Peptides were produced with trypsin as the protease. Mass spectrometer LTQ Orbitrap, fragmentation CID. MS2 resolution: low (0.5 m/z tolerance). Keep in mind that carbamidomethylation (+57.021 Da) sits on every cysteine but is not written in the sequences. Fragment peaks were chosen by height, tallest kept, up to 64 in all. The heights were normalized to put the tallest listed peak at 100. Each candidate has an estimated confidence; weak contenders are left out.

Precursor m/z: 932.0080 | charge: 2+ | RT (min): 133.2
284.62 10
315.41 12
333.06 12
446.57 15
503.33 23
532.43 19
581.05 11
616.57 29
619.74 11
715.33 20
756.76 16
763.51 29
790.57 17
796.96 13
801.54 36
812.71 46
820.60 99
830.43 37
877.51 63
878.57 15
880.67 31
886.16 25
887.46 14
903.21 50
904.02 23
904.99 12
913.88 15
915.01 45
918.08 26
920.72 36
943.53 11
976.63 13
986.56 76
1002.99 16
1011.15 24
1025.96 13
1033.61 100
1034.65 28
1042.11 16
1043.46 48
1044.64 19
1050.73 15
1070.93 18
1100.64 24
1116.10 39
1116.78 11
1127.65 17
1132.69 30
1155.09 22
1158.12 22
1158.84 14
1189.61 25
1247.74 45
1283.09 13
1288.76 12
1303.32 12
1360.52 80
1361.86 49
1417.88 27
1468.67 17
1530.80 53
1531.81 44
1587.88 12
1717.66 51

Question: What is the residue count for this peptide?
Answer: 20 residues long.

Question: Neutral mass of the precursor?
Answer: Take the m/z, subtract 1.00728, multiply what remains by 2, and you get 1862.001 Da.

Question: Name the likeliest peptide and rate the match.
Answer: DGGFVAAIVGVGGFLGIGEK
Confidence: confident
Other possibilities: none

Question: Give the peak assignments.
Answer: 333.06 [y3]; 503.33 [y5]; 616.57 [y6]; 763.51 [y7]; 820.60 [y8]; 830.43 [b9]; 877.51 [y9]; 878.57 [y9 isotope]; 887.46 [b10]; 976.63 [y10]; 986.56 [b11]; 1033.61 [y11]; 1034.65 [y11 isotope]; 1043.46 [b12]; 1044.64 [b12 isotope]; 1100.64 [b13]; 1132.69 [y12]; 1247.74 [b14]; 1360.52 [b15]; 1417.88 [b16]; 1530.80 [b17]; 1531.81 [b17 isotope]; 1587.88 [b18]